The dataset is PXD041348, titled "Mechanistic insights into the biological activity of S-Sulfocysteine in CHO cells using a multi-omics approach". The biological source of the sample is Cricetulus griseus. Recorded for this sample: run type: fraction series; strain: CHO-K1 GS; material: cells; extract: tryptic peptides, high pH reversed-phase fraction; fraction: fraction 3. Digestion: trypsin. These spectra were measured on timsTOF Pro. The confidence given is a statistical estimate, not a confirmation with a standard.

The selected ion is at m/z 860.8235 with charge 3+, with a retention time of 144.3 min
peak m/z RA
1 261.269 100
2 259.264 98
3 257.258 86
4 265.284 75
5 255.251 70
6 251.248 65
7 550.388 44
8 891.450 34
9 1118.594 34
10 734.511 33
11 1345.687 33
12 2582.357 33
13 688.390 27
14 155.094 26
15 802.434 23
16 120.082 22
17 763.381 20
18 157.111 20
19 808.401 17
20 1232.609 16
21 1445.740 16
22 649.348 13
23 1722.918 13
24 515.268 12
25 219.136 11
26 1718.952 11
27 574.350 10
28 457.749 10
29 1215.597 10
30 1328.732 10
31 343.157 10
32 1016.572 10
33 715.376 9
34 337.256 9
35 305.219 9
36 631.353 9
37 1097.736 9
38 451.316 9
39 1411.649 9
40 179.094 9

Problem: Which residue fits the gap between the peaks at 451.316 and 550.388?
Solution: Observed 99.072, residue mass 99.068, matched to valine (V).

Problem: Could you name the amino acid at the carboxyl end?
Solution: K = lysine.

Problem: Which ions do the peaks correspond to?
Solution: y1 451.316, y2 550.388, b4 649.348, y4 734.511, b5 763.381, b6 891.450, b8 1118.594, b9-NH3 1215.597, b9 1232.609, b10 1345.687

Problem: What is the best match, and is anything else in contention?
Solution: [+304.2071]-AESGNQVQNITDATLAIVK[+304.2071]
Probability: 99%
Could also be: none found